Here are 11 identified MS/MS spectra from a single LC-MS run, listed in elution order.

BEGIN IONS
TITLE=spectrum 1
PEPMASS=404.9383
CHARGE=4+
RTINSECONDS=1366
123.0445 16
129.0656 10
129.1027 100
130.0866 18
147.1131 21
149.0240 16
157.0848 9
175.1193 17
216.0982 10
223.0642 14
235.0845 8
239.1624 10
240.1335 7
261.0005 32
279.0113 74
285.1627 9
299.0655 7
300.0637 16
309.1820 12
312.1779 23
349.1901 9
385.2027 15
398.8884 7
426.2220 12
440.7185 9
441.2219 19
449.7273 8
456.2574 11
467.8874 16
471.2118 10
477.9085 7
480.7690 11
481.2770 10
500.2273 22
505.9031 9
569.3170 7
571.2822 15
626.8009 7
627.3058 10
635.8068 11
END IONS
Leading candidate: TNMEKDEAEKEHR - confident
Modifications: none; Intensity explained: 28%; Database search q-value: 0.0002; Protein's organism: Homo sapiens
Fragment matches:
ion	m/z
y1	175.1193
y2	312.1779
y3	441.2219
y4	569.3170
y4 2+	285.1627
y6 2+	385.2027
y7 2+	449.7273
y9 2+	571.2822
y10 2+	635.8068
y11 3+	467.8874
y12 3+	505.9031
b2	216.0982
y7-H2O 2+	440.7185
y10-H2O 2+	626.8009
y10-H2O 2+ isotope	627.3058

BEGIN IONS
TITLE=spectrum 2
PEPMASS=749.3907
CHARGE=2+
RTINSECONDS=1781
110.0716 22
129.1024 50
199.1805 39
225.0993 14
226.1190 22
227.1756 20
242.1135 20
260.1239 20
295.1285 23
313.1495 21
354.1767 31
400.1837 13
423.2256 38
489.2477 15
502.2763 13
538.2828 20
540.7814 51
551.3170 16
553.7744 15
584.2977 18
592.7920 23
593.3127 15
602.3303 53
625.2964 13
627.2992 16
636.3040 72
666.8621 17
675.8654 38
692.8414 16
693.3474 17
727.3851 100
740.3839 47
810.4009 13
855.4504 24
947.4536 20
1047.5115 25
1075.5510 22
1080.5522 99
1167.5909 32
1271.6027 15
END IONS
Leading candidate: ILSHTEEHKKFE - confident
Modifications: none; Intensity explained: 52%; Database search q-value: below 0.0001; Protein's organism: Homo sapiens
Fragment matches:
ion	m/z
y2	295.1285
y3	423.2256
y4	551.3170
y8	1047.5115
y9 2+	592.7920
y10	1271.6027
y10 2+	636.3040
y11 2+	692.8414
b2	227.1756
b7	810.4009
b8	947.4536
b9	1075.5510
b9 2+	538.2828
b10 2+	602.3303
b11 2+	675.8654
y10-H2O 2+	627.2992
b10-H2O 2+	593.3127
b11-H2O 2+	666.8621
a2	199.1805
parent-H2O 2+	740.3839
internal-SH	225.0993
H immonium	110.0716
y11 2+ isotope	693.3474
Another precursor seems to contribute: SATASPQQPQAQQR/2 at m/z 749.37, with b3 260.1239, y4 502.2763, y6 727.3851, y9 1080.5522, y10 1167.5909

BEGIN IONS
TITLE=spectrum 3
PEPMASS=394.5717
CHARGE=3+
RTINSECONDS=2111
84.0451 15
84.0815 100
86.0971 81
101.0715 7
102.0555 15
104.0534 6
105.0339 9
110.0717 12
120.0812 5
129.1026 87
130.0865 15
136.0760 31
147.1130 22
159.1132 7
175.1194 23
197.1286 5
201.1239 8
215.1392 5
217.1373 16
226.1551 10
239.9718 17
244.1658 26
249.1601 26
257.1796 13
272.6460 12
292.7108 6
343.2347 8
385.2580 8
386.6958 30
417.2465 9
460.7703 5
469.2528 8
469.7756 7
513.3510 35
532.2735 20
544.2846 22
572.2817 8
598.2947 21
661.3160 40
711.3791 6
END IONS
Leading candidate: SGRPAELKVPK - confident
Modifications: none; Intensity explained: 54%; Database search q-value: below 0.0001
Fragment matches:
ion	m/z
y1	147.1130
y2	244.1658
y3	343.2347
y5 2+	292.7108
b5	469.2528
b6	598.2947
b7	711.3791
b9 2+	469.7756
y1-H2O	129.1026
y1-NH3	130.0865
y2-H2O	226.1551
b9-H2O 2+	460.7703
E-H2O immonium	84.0451
K-NH3 immonium	84.0815
L/I immonium	86.0971
E immonium	102.0555

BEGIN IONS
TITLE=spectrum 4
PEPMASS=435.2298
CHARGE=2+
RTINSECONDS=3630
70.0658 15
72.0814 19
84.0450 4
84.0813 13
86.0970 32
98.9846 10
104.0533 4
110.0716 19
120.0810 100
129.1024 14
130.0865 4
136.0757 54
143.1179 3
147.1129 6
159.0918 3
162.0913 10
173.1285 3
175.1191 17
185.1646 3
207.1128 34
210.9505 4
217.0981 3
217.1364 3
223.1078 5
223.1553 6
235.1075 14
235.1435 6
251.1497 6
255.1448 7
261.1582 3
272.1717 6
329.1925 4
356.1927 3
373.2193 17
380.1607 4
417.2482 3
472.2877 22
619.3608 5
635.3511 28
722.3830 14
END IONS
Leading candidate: FSYVTPR - confident
Modifications: none; Intensity explained: 67%; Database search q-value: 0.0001
Fragment matches:
ion	m/z
y1	175.1191
y2	272.1717
y3	373.2193
y4	472.2877
y5	635.3511
y6	722.3830
b2	235.1075
y2-NH3	255.1448
y3-NH3	356.1927
b2-H2O	217.0981
b3-H2O	380.1607
a2	207.1128
P immonium	70.0658
V immonium	72.0814
F immonium	120.0810
Y immonium	136.0757

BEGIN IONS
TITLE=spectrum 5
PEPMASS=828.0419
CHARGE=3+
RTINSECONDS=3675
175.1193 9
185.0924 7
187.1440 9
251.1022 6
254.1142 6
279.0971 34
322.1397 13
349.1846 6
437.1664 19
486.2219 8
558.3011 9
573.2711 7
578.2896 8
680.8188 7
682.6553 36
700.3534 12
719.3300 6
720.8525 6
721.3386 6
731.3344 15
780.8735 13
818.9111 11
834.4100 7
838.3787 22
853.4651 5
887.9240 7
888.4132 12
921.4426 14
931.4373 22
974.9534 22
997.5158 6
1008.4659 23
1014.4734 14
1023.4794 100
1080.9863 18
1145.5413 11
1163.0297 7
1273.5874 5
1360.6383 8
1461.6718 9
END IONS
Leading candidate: SAYDPSSVDVTSQHSSGAQSAASSR - confident
Modifications: none; Intensity explained: 77%; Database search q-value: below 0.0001; Protein's organism: Homo sapiens
Fragment matches:
ion	m/z
y1	175.1193
y3	349.1846
y6	578.2896
y9	834.4100
y10	921.4426
y11	1008.4659
y12	1145.5413
y12 2+	573.2711
y13	1273.5874
y14	1360.6383
y14 2+	680.8188
y15	1461.6718
y15 2+	731.3344
y16 2+	780.8735
y17 2+	838.3787
y18 2+	887.9240
y19 2+	931.4373
y20 2+	974.9534
y21 2+	1023.4794
y22 2+	1080.9863
b3	322.1397
b4	437.1664
y21-H2O 2+	1014.4734
internal-PS	185.0924
internal-YD-CO	251.1022
internal-YD	279.0971
internal-PSSVD	486.2219

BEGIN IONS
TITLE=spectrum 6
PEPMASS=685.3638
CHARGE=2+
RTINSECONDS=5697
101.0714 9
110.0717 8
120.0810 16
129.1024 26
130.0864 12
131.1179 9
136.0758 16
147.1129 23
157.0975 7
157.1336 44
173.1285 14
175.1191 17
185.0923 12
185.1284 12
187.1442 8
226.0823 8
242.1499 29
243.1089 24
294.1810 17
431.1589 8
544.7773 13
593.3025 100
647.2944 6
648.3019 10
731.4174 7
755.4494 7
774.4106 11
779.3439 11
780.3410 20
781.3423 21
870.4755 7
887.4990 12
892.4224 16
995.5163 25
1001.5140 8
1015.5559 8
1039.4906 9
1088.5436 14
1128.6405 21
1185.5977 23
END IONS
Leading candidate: ALPSMDKYAVFK - confident
Modifications: none; Intensity explained: 55%; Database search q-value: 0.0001; Protein's organism: Homo sapiens
Fragment matches:
ion	m/z
y1	147.1129
y2	294.1810
y6	755.4494
y7	870.4755
y8	1001.5140
y9	1088.5436
y9 2+	544.7773
y10	1185.5977
y10 2+	593.3025
b2	185.1284
y1-H2O	129.1024
y1-NH3	130.0864
a2	157.1336
internal-PS-CO	157.0975
internal-PS	185.0923
internal-PSMD	431.1589
F immonium	120.0810
Y immonium	136.0758

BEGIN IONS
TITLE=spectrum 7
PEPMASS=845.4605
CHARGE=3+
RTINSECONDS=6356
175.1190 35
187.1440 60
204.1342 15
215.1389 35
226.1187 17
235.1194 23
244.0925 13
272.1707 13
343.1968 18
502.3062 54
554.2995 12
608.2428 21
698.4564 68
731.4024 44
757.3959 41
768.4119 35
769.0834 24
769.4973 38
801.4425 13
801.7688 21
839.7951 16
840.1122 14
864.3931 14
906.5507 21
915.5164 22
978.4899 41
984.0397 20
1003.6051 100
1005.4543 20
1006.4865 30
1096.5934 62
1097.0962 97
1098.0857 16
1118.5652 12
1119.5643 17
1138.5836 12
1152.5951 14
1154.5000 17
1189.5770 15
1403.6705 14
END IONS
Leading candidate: TLQPQHWTTFYKPHAPIISIR - confident
Modifications: none; Intensity explained: 60%; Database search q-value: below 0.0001; Protein's organism: Homo sapiens
Fragment matches:
ion	m/z
y1	175.1190
y6	698.4564
y7	769.4973
y8	906.5507
y9	1003.6051
y9 2+	502.3062
y16 2+	984.0397
y18 2+	1096.5934
y18 3+	731.4024
b2	215.1389
b3	343.1968
b11	1403.6705
a2	187.1440
internal-QP	226.1187
internal-PH	235.1194
y18 2+ isotope	1097.0962

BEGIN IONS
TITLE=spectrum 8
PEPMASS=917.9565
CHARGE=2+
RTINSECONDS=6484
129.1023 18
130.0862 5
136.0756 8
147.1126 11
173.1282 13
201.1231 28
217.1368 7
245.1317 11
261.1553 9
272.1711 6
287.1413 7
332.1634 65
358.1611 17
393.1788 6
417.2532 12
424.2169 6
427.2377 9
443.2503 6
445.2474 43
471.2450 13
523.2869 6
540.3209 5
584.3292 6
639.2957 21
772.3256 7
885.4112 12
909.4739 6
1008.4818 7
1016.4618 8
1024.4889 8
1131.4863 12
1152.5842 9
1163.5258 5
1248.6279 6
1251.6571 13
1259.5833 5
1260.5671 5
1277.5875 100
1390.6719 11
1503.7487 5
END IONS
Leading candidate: TVMLIPGDKMNEIMDK - probable
Modifications: none; Intensity explained: 70%; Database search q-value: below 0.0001; Protein's organism: Homo sapiens
Fragment matches:
ion	m/z
y1	147.1126
y3	393.1788
y8	1008.4818
y11	1277.5875
y11 2+	639.2957
y12	1390.6719
y13	1503.7487
b2	201.1231
b3	332.1634
b4	445.2474
y1-H2O	129.1023
y1-NH3	130.0862
y11-H2O	1259.5833
y11-NH3	1260.5671
b4-H2O	427.2377
b5-H2O	540.3209
a2	173.1282
a4	417.2532
internal-ML-CO	217.1368
internal-ML	245.1317
Another precursor seems to contribute: LEDLIVKDGLTDVYNK/2 at m/z 917.99, with y2 261.1553, b3 358.1611, y3 424.2169, b4 471.2450, y4 523.2869, b5 584.3292, y9 1024.4889, y10 1152.5842, y11 1251.6571

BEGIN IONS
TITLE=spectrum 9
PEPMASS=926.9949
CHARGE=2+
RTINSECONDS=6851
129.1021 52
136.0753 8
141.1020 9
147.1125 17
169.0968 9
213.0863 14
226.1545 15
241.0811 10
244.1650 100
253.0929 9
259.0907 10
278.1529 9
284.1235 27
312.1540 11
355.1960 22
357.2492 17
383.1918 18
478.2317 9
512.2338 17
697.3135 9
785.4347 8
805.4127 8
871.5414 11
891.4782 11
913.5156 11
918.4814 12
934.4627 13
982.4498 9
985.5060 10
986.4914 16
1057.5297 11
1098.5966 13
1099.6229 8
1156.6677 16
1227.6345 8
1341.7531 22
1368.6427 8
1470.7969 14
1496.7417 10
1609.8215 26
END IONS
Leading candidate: APDVEGQGLDWSLKIPK - confident
Modifications: none; Intensity explained: 77%; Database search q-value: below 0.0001; Protein's organism: Homo sapiens
Fragment matches:
ion	m/z
y1	147.1125
y2	244.1650
y3	357.2492
y7	871.5414
y10	1156.6677
y12	1341.7531
y13	1470.7969
y14 2+	785.4347
y16 2+	891.4782
b2	169.0968
b3	284.1235
b4	383.1918
b5	512.2338
b7	697.3135
b10	982.4498
b13	1368.6427
b14	1496.7417
b15	1609.8215
b15 2+	805.4127
y1-H2O	129.1021
y2-H2O	226.1545
a2	141.1020
a4	355.1960
parent-NH3 2+	918.4814
internal-PD	213.0863
internal-PDV	312.1540

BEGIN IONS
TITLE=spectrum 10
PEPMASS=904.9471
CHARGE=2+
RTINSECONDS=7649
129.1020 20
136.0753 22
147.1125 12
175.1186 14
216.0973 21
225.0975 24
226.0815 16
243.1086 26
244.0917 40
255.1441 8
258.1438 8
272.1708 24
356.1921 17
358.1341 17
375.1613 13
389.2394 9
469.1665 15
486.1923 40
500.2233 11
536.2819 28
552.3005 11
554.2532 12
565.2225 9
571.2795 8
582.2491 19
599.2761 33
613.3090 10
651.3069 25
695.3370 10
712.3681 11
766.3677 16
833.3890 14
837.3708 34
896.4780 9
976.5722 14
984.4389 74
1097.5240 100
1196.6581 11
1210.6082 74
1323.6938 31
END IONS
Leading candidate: NENQLIIFADDTYPR - confident
Modifications: none; Intensity explained: 76%; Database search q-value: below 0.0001
Fragment matches:
ion	m/z
y1	175.1186
y2	272.1708
y4	536.2819
y5	651.3069
y7	837.3708
y8	984.4389
y9	1097.5240
y10	1210.6082
y11	1323.6938
b2	244.0917
b3	358.1341
b4	486.1923
b5	599.2761
y2-NH3	255.1441
b2-H2O	226.0815
b4-NH3	469.1665
b5-NH3	582.2491
b6-NH3	695.3370
a2	216.0973
a5	571.2795
internal-NQ	243.1086
internal-NQL	356.1921
Y immonium	136.0753
Another precursor seems to contribute: HSQFIGYPITLYLEK/2 at m/z 904.98, with y1 147.1125, b2 225.0975, y3 389.2394, b4 500.2233, y4 552.3005, b5 613.3090, b7 833.3890, y8 976.5722, y10 1196.6581

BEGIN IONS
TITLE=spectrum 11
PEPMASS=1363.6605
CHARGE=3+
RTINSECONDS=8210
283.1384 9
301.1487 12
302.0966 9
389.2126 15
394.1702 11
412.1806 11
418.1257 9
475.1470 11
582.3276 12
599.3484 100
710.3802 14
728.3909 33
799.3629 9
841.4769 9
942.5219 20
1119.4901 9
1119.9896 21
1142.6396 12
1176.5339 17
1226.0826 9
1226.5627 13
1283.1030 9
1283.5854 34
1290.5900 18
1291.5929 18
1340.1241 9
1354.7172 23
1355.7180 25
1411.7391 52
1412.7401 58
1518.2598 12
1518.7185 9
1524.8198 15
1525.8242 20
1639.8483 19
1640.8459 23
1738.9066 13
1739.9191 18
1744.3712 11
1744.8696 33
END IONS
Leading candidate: (+42.01)-MEDGKPVWAPHPTDGFQMGNIVDIGPDSLTIEPLNQK - probable
Modifications: acetylation on the N-terminus; Intensity explained: 76%; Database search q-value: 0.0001
Fragment matches:
ion	m/z
y3	389.2126
y5	599.3484
y6	728.3909
y7	841.4769
y8	942.5219
y10	1142.6396
y12	1354.7172
y13	1411.7391
y14	1524.8198
y15	1639.8483
y16	1738.9066
b3	418.1257
b4	475.1470
b7	799.3629
b11	1290.5900
b20 2+	1119.4901
y5-NH3	582.3276
y6-H2O	710.3802
internal-DGK	301.1487
internal-EDG	302.0966
b20 2+ isotope	1119.9896
b11 isotope	1291.5929
y12 isotope	1355.7180
y13 isotope	1412.7401
y14 isotope	1525.8242
y15 isotope	1640.8459
y16 isotope	1739.9191

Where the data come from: Species in the dataset: Homo sapiens and Mus musculus. The digestion used trypsin. Analysis was carried out on Q Exactive.